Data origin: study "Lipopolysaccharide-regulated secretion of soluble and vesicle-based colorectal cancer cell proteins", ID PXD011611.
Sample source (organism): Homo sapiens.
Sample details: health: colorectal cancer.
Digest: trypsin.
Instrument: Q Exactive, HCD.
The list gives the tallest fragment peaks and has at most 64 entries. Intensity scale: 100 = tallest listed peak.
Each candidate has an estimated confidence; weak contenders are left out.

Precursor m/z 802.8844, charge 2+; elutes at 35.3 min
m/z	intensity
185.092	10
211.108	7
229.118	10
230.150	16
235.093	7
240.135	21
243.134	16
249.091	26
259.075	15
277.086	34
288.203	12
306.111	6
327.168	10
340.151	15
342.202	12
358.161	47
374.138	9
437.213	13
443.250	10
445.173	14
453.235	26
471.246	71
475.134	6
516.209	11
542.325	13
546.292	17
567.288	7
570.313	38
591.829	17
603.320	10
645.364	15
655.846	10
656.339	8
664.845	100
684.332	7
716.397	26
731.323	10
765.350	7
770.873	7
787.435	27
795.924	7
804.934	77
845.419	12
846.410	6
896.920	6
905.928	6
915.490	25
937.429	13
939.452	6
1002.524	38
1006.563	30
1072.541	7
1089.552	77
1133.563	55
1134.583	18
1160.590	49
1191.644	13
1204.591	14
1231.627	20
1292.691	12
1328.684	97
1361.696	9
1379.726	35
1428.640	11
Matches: {"M[+15.9949]EPAASSQAAVEELR": 0.99}
Modified residues: oxidation on M1
Chemical formula: C65H109N19O26S
Monoisotopic mass: 1603.7512 Da
Mass error: +1.9 ppm
Cleavages seen: 11 of 14
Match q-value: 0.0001
Protein: SH3 domain-containing kinase-binding protein 1 (SH3KBP1, Q96B97)
Residues: 599-613
Taxon: Homo sapiens
Measured neutral mass: 1603.754 Da
Order taken from the database: M1-E2, L14-R15
Peak labels: 211.108: VE-H2O internal, 229.118: VE internal, 240.135: PAA internal, 243.134: EL internal, 249.091: a2, 259.075: b2-H2O, 277.086: b2, 288.203: y2, 327.168: PAAS internal, 340.151: VEE-H2O internal, 358.161: VEE internal, 374.138: b3, 445.173: b4, 471.246: VEEL internal, 516.209: b5, 546.292: y4, 645.364: y5, 655.846: y13-H2O^2+, 656.339: y13-NH3^2+, 664.845: y13^2+, 716.397: y6, 787.435: y7, 915.490: y8, 1002.524: y9, 1089.552: y10, 1160.590: y11, 1231.627: y12, 1328.684: y13